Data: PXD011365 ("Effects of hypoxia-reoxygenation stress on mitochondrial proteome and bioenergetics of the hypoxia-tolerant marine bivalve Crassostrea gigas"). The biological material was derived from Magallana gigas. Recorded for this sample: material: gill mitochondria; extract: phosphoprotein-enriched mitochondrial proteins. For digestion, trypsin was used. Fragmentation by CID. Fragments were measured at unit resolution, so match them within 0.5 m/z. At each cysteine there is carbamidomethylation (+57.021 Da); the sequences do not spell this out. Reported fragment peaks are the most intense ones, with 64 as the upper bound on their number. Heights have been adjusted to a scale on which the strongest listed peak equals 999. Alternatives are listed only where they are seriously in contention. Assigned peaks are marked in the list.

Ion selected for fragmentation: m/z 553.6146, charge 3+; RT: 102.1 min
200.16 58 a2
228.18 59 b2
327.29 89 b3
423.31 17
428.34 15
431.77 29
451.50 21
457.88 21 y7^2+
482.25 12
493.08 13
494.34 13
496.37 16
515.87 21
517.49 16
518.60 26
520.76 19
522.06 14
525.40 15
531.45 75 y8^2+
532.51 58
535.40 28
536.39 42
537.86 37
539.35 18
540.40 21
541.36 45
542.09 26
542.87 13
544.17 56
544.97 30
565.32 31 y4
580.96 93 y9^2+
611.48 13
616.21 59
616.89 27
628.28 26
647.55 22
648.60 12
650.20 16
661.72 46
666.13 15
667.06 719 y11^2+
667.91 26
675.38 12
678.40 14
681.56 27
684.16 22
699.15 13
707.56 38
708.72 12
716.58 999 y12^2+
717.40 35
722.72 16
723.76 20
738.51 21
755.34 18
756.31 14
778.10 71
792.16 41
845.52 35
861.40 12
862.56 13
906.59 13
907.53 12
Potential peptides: {"NLVTAVFPDHDFQR": 0.99}
Mods: none
Theoretical neutral mass: 1657.8213 Da
Mass error: +0.4 ppm
Share of listed intensity explained: 61%
Neutral mass: 1657.822 Da
Residues the ladder does not order: N1-L2, T4-A5, P8-H10, D11-R14